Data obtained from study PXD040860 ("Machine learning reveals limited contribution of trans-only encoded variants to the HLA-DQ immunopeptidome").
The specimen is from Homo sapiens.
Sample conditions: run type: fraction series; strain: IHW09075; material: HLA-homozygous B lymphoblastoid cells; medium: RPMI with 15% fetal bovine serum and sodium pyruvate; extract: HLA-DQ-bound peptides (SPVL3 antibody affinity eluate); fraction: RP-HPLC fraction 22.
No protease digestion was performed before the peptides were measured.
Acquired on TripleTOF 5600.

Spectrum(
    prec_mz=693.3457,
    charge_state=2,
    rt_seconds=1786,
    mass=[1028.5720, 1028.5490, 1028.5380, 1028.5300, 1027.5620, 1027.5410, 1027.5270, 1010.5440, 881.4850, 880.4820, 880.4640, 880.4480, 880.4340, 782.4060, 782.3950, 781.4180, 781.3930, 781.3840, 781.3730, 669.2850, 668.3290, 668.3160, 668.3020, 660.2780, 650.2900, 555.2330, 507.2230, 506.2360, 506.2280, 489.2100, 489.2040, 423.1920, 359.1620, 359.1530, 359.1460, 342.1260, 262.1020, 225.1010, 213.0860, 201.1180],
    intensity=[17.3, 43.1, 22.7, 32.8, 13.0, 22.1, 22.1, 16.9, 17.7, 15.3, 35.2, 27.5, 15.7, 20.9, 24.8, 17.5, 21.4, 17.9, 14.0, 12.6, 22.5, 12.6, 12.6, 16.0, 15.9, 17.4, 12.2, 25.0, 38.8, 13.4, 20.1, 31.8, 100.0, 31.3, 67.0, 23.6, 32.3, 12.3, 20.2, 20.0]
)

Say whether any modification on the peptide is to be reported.
No, there is none to report.

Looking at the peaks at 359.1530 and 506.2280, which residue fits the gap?
gap=147.0750; residue=phenylalanine (F); residue mass=147.0684

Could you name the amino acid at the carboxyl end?
Residue: glutamate (E).

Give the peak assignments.
- 225.1010: a2
- 262.1020: y2
- 342.1260: y3-NH3
- 359.1530: y3
- 489.2040: y4-NH3
- 506.2280: y4
- 507.2230: y4 isotope
- 555.2330: b6
- 650.2900: b7-H2O
- 668.3020: b7
- 781.3840: b8
- 880.4480: b9
- 1027.5270: b10

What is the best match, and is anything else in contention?
DHGSTGILVFPNE
Confidence: almost certain, 99%

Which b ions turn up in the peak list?
b6, b7, b8, b9 and b10.

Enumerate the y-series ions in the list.
y2, y3 and y4.

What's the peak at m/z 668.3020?
Assignment for m/z 668.3020: b7, i.e. the first 7 residues (DHGSTGI), charge 1+.